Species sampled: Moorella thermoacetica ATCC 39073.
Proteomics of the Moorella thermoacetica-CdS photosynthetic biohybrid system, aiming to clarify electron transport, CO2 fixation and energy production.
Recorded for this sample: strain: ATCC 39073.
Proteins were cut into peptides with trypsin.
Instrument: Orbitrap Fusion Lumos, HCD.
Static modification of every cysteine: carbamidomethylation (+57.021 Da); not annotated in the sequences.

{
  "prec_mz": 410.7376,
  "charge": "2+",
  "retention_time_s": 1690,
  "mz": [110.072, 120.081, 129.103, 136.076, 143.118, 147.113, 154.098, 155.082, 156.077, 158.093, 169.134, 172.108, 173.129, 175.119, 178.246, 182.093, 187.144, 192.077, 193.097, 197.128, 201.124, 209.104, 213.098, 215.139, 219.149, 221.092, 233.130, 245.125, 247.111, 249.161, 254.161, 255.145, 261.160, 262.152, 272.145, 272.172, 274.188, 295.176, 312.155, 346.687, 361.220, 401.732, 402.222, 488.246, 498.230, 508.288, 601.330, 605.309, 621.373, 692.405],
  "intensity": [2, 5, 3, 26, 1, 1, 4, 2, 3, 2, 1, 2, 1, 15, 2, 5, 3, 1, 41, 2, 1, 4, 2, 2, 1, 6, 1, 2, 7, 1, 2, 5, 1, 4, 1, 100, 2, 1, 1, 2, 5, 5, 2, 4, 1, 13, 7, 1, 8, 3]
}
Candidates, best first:
- QAIFVSR, 0.99
Elemental formula: C37H61N11O10; Error: +0.4 ppm; Matched intensity: 22%; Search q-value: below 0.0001; Neutral mass: 819.461 Da; Stretches of unproven order: none
Fragment ions: 175.119 y1, 262.152 y2, 361.220 y3, 508.288 y4, 621.373 y5, 692.405 y6, 158.093 y1-NH3, 245.125 y2-NH3, 182.093 b2-H2O, 295.176 b3-H2O, 172.108 a2, 401.732 parent-H2O^2, 402.222 parent-NH3^2, 120.081 immonium F